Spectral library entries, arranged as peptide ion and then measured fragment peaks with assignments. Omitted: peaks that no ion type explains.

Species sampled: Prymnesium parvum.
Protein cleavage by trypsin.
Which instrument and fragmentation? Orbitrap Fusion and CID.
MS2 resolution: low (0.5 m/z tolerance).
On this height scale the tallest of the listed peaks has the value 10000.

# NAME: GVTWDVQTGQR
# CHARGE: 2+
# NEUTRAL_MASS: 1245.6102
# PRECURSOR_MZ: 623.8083
m/z;Intensity;Ion
258.18;1036;b3
295.15;354;y5 2+
303.21;887;y2
360.19;3247;y3
402.18;1431;y7 2+
416.27;626;a4
426.25;1626;b4-H2O
444.19;823;b4 or y4-NH3
461.21;4490;y4
495.30;944;y8 2+
541.30;730;b5-H2O
545.77;3391;y9 2+
559.35;1245;b5
560.27;564;b5 isotope
589.32;4463;y5
590.23;749;y5 isotope
614.83;10000;parent-H2O 2+
640.27;694;b6-H2O
658.34;2900;b6
659.34;706;b6 isotope
688.43;1998;y6
689.49;477;y6 isotope
768.34;724;b7-H2O
786.38;2063;b7
787.22;395;b7 isotope
803.48;4717;y7
804.45;1721;y7 isotope
870.38;498;b8-NH3
887.46;1704;b8
888.45;775;b8 isotope
944.36;436;b9
989.49;1797;y8
990.46;1404;y8 isotope
1072.50;1246;b10
Conf.: 99%

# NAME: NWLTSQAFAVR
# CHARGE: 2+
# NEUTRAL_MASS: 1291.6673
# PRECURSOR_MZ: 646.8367
m/z;Intensity;Ion
273.18;2522;a2
274.22;932;y2
284.14;1493;b2-NH3
301.16;4860;b2
345.26;3753;y3
414.25;6612;b3
492.35;2628;y4
498.22;533;b4-NH3
515.32;2286;b4
563.32;2241;y5
584.35;684;b5-H2O
589.85;677;y10 2+
637.85;4664;parent-H2O 2+
691.36;1564;y6
730.27;898;b6
761.47;1375;y7-NH3
778.46;4112;y7
801.39;1220;b7
879.54;9880;y8
931.45;811;b8-NH3
948.44;1311;b8
974.67;503;y9-H2O
992.63;10000;y9
1019.52;846;b9
1118.54;3030;b10
Conf.: 99%

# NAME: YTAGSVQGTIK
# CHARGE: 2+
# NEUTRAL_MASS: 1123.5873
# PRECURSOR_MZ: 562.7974
m/z;Intensity;Ion
237.15;2212;a2
247.13;1252;b2-H2O
260.31;355;y2
265.15;3572;b2
318.12;1436;b3-H2O
393.19;477;b4
418.23;1476;y4
430.75;682;y9 2+
480.19;362;b5
546.28;1410;y5
553.84;5703;parent-H2O 2+
579.30;171;b6
645.46;1456;y6
689.33;440;b7-H2O
707.38;580;b7
732.47;1317;y7
789.50;3745;y8
842.54;569;y9-H2O
860.56;10000;y9
865.42;204;b9
978.50;210;b10
Conf.: 99%